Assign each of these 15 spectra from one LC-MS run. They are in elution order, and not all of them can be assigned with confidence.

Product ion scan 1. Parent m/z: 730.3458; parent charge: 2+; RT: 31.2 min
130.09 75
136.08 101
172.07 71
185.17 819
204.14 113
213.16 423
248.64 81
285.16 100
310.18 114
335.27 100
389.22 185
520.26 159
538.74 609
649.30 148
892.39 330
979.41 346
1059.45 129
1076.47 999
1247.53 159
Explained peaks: none made
Best candidate: unidentified
Neutral mass: 1458.677 Da

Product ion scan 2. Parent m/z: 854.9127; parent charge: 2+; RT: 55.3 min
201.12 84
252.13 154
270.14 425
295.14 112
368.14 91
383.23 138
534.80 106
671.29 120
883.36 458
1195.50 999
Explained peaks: 671.29 (y5), 883.36 (y7 +PD), 1195.50 (y10 +PSQ), 201.12 (b2 +LS), 270.14 (b3-18), 383.23 (b4-18)
Best candidate: LSSILPSQPDYC(cam)NSK - probable
Chemical formula: C73H117N19O26S | Calculated monoisotopic mass: 1707.8138 Da | Precursor error: -1.7 ppm | Neutral mass: 1707.811 Da

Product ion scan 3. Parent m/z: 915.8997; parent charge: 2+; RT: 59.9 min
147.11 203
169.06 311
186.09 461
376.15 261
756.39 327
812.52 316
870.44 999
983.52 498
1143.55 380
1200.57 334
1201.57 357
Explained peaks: 147.11 (y1 +K), 756.39 (y6), 870.44 (y7 +N), 983.52 (y8 +I), 1143.55 (y9 +C(cam)), 1200.57 (y10 +G), 186.09 (b2 +GQ), 169.06 (b2-17), 1201.57 (y10 isotope)
Best candidate: GQEDSNGC(cam)INYEAFVK - probable
Chemical formula: C77H115N21O29S | Calculated monoisotopic mass: 1829.7890 Da | Precursor error: -2.3 ppm | Neutral mass: 1829.785 Da

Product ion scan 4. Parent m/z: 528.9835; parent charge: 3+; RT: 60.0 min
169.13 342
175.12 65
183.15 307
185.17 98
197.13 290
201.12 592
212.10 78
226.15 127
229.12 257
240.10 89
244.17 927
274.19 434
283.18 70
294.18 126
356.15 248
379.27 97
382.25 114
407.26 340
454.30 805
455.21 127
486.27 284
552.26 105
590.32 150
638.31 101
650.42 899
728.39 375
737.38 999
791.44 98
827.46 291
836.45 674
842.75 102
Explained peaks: 244.17 (y2 +PK), 454.30 (y4 +PI), 650.42 (y6 +PV), 283.18 (b2 +(cam)-KP), 382.25 (b3 +V), 737.38 (b6 +PEE), 836.45 (b7 +V), 226.15 (y2-18), 590.32 (b5-18), 169.13 (internal PV-28), 197.13 (internal PV), 201.12 (internal EV-28), 229.12 (internal EV), 294.18 (internal PVP), 356.15 (internal PEE), 407.26 (internal PVPI), 455.21 (internal VPEE), 552.26 (internal PVPEE)
Best candidate: (cam)-KPVPEEVVPVPIPK - favoured
Neutral mass: 1583.929 Da

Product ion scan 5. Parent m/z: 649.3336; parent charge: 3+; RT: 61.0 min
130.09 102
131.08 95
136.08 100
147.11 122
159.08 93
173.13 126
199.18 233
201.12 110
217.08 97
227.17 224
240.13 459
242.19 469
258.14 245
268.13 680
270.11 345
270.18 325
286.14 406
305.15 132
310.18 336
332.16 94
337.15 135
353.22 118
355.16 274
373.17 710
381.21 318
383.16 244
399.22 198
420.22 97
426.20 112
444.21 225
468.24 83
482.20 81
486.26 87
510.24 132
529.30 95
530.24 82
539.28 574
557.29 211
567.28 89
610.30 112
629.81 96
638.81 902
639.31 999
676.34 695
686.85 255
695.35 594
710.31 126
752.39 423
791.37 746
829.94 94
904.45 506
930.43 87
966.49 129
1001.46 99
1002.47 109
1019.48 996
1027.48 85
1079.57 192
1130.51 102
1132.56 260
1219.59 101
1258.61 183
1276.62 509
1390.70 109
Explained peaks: 147.11 (y1 +K), 310.18 (y2 +Y), 539.28 (y4 +TQ), 676.34 (y5 +H), 791.37 (y6 +D), 904.45 (y7 +I), 1019.48 (y8 +D), 510.24 (y8^2), 1132.56 (y9 +I), 1219.59 (y10 +S), 610.30 (y10^2), 1276.62 (y11 +G), 638.81 (y11^2), 695.35 (y12^2 +L), 829.94 (y14^2 +K(fo)L), 159.08 (b2 +AS), 444.21 (b4 +EK(fo)), 557.29 (b5 +L), 130.09 (y1-17), 420.22 (y3-18), 1001.46 (y8-18), 1258.61 (y11-18), 629.81 (y11-18^2), 270.11 (b3-18), 426.20 (b4-18), 131.08 (a2), 173.13 (internal SI-28), 199.18 (internal LL-28), 201.12 (internal SI), 217.08 (internal SE), 227.17 (internal LL), 240.13 (internal LGS-18), 242.19 (internal K(fo)L-28), 258.14 (internal LGS), 268.13 (internal EK(fo)-18), 270.18 (internal K(fo)L), 286.14 (internal EK(fo)), 355.16 (internal SEK(fo)-18), 373.17 (internal SEK(fo)), 381.21 (internal EK(fo)L-18), 399.22 (internal EK(fo)L), 482.20 (internal DHTQ), 486.26 (internal SEK(fo)L), 530.24 (internal HTQY), 136.08 (immonium Y), 639.31 (y11^2 isotope), 1002.47 (y8-18 isotope)
Best candidate: ASEK(fo)LLGSIDIDHTQYK - probable
Chemical formula: C85H136N22O30 | Calculated monoisotopic mass: 1944.9793 Da | Precursor error: -0.2 ppm | Neutral mass: 1944.979 Da

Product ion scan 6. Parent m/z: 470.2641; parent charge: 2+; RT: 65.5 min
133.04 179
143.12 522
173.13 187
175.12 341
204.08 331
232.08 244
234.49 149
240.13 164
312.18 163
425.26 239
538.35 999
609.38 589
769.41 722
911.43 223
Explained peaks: 175.12 (y1 +R), 312.18 (y2 +H), 425.26 (y3 +I), 538.35 (y4 +L), 609.38 (y5 +A), 769.41 (y6 +C(cam)), 143.12 (a2), 204.08 (internal C(cam)A-28), 232.08 (internal C(cam)A), 133.04 (immonium C(cam))
Best candidate: GLC(cam)ALIHR - secure
Chemical formula: C40H70N14O10S | Calculated monoisotopic mass: 938.5120 Da | Precursor error: +1.7 ppm | Neutral mass: 938.514 Da

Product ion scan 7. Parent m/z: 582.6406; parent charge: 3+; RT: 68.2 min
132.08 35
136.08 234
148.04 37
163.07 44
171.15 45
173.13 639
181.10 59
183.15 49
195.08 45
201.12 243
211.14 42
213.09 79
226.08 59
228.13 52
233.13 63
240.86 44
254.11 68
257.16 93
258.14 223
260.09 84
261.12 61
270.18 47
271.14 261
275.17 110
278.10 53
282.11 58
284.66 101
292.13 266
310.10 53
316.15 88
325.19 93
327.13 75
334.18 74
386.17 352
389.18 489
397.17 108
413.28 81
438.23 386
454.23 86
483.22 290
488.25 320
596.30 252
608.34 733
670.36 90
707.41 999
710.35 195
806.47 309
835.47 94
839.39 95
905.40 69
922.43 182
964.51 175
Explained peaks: 275.17 (y2 +QK), 438.23 (y3 +Y), 608.34 (y5 +GL), 707.41 (y6 +V), 806.47 (y7 +V), 271.14 (b2 +(fo)-NK), 136.08 (b2^2), 386.17 (b3 +D), 483.22 (b4 +P), 596.30 (b5 +L), 710.35 (b6 +N), 839.39 (b7 +E), 257.16 (y2-18), 258.14 (y2-17), 254.11 (b2-17), 922.43 (b8-18), 173.13 (internal TV-28), 183.15 (internal PL-28), 201.12 (internal TV), 211.14 (internal PL), 213.09 (internal DP), 228.13 (internal LN), 270.18 (internal VGL), 292.13 (internal YQ), 325.19 (internal PLN), 334.18 (internal GLY), 454.23 (internal PLNE)
Best candidate: (fo)-NKDPLNETVVGLYQK - favoured; else NK(fo)DPLNETVVGLYQK - outside chance
Same sequence; the site is what is uncertain.
Neutral mass: 1744.900 Da

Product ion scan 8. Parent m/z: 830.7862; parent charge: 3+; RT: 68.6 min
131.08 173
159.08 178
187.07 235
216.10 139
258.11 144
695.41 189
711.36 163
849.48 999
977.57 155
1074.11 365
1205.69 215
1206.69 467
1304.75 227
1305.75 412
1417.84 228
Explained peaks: 695.41 (y7), 849.48 (y9 +PG), 977.57 (y10 +K), 1205.69 (y12 +LD), 1304.75 (y13 +V), 1417.84 (y14 +I), 159.08 (b2 +SA), 216.10 (b3 +G), 131.08 (a2), 187.07 (internal GE), 258.11 (internal AGE)
Best candidate: SAGEATETLNVIVLDKPGPPTGPVK - probable
Chemical formula: C110H184N28O37 | Calculated monoisotopic mass: 2489.3377 Da | Precursor error: -0.4 ppm | Neutral mass: 2489.337 Da

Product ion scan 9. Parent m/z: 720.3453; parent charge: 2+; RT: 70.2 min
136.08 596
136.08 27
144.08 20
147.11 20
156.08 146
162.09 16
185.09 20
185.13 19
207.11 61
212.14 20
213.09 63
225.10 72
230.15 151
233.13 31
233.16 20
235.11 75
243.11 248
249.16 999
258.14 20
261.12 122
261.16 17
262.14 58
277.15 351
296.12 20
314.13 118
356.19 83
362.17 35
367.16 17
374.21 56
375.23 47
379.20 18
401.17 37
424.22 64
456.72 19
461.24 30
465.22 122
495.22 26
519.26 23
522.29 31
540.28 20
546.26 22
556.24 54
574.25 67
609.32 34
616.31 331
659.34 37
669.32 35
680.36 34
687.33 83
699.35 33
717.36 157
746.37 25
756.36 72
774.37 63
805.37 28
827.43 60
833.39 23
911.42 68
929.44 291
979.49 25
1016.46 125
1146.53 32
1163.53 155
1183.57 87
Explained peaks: 156.08 (y1 +H), 243.11 (y2 +S), 356.19 (y3 +I), 519.26 (y4 +Y), 616.31 (y5 +P), 717.36 (y6 +T), 929.44 (y8 +PD), 465.22 (y8^2), 1016.46 (y9 +S), 1163.53 (y10 +F), 277.15 (b2 +YI), 424.22 (b3 +F), 225.10 (y2-18), 699.35 (y6-18), 911.42 (y8-18), 249.16 (a2), 185.09 (internal SP), 207.11 (internal FS-28), 213.09 (internal PD), 233.13 (internal PY-28), 233.16 (internal IF-28), 235.11 (internal FS), 261.12 (internal PY), 261.16 (internal IF), 296.12 (internal PDT-18), 314.13 (internal PDT), 362.17 (internal TPY), 374.21 (internal PYI), 401.17 (internal SPDT), 461.24 (internal PYIS), 574.25 (internal PDTPY), 687.33 (internal PDTPYI), 136.08 (immonium Y)
Best candidate: YIFSPDTPYISH - secure
Chemical formula: C69H94N14O20 | Calculated monoisotopic mass: 1438.6769 Da | Precursor error: -0.6 ppm | Neutral mass: 1438.676 Da

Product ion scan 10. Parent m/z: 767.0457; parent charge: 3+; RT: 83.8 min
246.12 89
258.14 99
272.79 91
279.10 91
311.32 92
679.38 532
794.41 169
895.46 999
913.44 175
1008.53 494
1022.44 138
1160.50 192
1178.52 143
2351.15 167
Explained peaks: 679.38 (y5), 794.41 (y6 +D), 895.46 (y7 +T), 1008.53 (y8 +I), 1178.52 (b11), 1160.50 (b11-18), 246.12 (a2), 258.14 (internal GSI), 279.10 (internal DY)
Best candidate: SWTKPDFDGGSIITDYLVER - probable
Chemical formula: C104H155N25O34 | Calculated monoisotopic mass: 2298.1168 Da | Precursor error: -0.7 ppm | Neutral mass: 2298.115 Da

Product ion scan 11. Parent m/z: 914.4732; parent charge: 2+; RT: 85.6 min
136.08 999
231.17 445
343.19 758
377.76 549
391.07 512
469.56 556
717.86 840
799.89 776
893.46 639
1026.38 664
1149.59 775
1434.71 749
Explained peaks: 231.17 (y2 +VL), 343.19 (b2 +WR), 893.46 (b7), 1149.59 (b11), 1434.71 (b14 +LDG), 717.86 (b14^2), 136.08 (immonium Y)
Best candidate: WRPPDQIGAAGLDGYVL - probable
Chemical formula: C84H126N22O24 | Calculated monoisotopic mass: 1826.9315 Da | Precursor error: +0.2 ppm | Neutral mass: 1826.932 Da

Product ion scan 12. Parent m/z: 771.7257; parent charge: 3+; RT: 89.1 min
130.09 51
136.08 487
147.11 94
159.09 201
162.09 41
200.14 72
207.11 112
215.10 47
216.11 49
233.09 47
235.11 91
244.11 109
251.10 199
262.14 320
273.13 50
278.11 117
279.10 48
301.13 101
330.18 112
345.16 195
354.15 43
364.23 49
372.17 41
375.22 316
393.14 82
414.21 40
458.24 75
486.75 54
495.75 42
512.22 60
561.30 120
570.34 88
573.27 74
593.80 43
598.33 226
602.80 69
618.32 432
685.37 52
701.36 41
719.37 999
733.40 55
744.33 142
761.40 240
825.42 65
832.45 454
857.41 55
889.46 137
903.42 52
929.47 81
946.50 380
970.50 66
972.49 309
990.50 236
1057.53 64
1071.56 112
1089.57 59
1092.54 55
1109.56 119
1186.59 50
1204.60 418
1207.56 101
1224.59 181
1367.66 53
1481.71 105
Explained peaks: 147.11 (y1 +K), 262.14 (y2 +D), 375.22 (y3 +L), 561.30 (y4 +W), 618.32 (y5 +G), 719.37 (y6 +T), 946.50 (y8 +NI), 1109.56 (y9 +Y), 1224.59 (y10 +D), 235.11 (b2 +FS), 598.33 (b5 +LIH), 761.40 (b6 +Y), 889.46 (b8 +AG), 990.50 (b9 +T), 495.75 (b9^2), 1089.57 (b10 +V), 1204.60 (b11 +D), 602.80 (b11^2), 1367.66 (b12 +Y), 1481.71 (b13 +N), 130.09 (y1-17), 701.36 (y6-18), 929.47 (y8-17), 1092.54 (y9-17), 1207.56 (y10-17), 330.18 (b3-18), 972.49 (b9-18), 486.75 (b9-18^2), 1071.56 (b10-18), 1186.59 (b11-18), 593.80 (b11-18^2), 207.11 (a2), 570.34 (a5), 733.40 (a6), 215.10 (internal VD), 216.11 (internal GW-28), 244.11 (internal GW), 251.10 (internal DY-28), 273.13 (internal HY-28), 278.11 (internal YN), 279.10 (internal DY), 301.13 (internal HY), 345.16 (internal TGW), 364.23 (internal LIH), 372.17 (internal HYA), 393.14 (internal DYN), 414.21 (internal IHY), 458.24 (internal ITGW), 136.08 (immonium Y), 159.09 (immonium W)
Best candidate: FSLIHYAGTVDYNITGWLDK - secure
Chemical formula: C109H157N25O31 | Calculated monoisotopic mass: 2312.1477 Da | Precursor error: +3.3 ppm | Neutral mass: 2312.155 Da

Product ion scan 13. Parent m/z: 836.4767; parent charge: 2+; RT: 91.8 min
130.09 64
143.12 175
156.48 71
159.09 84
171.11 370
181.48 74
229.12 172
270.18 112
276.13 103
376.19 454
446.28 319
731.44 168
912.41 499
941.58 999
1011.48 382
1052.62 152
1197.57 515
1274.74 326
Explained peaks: 446.28 (y3 +WLK), 731.44 (y6 +SVV), 941.58 (y8 +PI), 171.11 (b2 +AV), 270.18 (b3 +V), 130.09 (y1-17), 1052.62 (y9-17), 143.12 (a2), 229.12 (internal VE), 276.13 (internal FQ), 159.09 (immonium W)
Best candidate: AVVEGFQPISVVWLK - probable
Chemical formula: C81H126N18O20 | Calculated monoisotopic mass: 1670.9396 Da | Precursor error: -0.4 ppm | Neutral mass: 1670.939 Da

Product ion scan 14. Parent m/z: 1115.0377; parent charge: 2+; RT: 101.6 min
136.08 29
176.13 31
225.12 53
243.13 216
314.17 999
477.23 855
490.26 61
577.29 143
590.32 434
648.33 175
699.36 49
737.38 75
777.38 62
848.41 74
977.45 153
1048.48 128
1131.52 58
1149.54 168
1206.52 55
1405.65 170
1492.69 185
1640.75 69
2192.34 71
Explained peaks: 490.26 (y6), 577.29 (y7 +S), 648.33 (y8 +A), 777.38 (y9 +E), 848.41 (y10 +A), 977.45 (y11 +E), 1048.48 (y12 +A), 1149.54 (y13 +T), 1405.65 (y16 +GAQ), 1492.69 (y17 +S), 243.13 (b2 +(fo)-TL), 314.17 (b3 +A), 477.23 (b4 +Y), 590.32 (b5 +L), 737.38 (b6 +F), 1131.52 (y13-18), 225.12 (b2-18), 136.08 (immonium Y)
Best candidate: (fo)-TLAYLFSGAQTAEAEASSGGAAK - probable
Chemical formula: C96H149N25O36 | Calculated monoisotopic mass: 2228.0597 Da | Precursor error: +0.5 ppm | Neutral mass: 2228.061 Da

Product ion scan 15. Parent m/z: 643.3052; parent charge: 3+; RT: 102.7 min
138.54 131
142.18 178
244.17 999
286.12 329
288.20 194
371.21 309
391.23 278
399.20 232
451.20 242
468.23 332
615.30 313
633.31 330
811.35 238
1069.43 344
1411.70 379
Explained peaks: 244.17 (y2 +PK), 391.23 (y3 +F), 811.35 (y6 +EC(cam)M), 1069.43 (y8 +EE), 286.12 (b3 +PMG), 399.20 (b4 +I), 633.31 (b6 +FS), 615.30 (b6-18), 371.21 (a4)
Best candidate: PMGIFSILEEEC(cam)MFPK - probable
Chemical formula: C87H134N18O25S3 | Calculated monoisotopic mass: 1926.8930 Da | Precursor error: +0.4 ppm | Neutral mass: 1926.894 Da

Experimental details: The biological material was derived from Mus musculus. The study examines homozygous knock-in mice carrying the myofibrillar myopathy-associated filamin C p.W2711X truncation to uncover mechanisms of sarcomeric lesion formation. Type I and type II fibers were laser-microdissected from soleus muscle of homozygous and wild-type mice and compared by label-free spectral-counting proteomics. Conditions of this sample: material: soleus muscle fiber sarcoplasm, laser-microdissected; extract: tryptic digest. Proteolytic enzyme: trypsin. Note that the instrument was Q Exactive.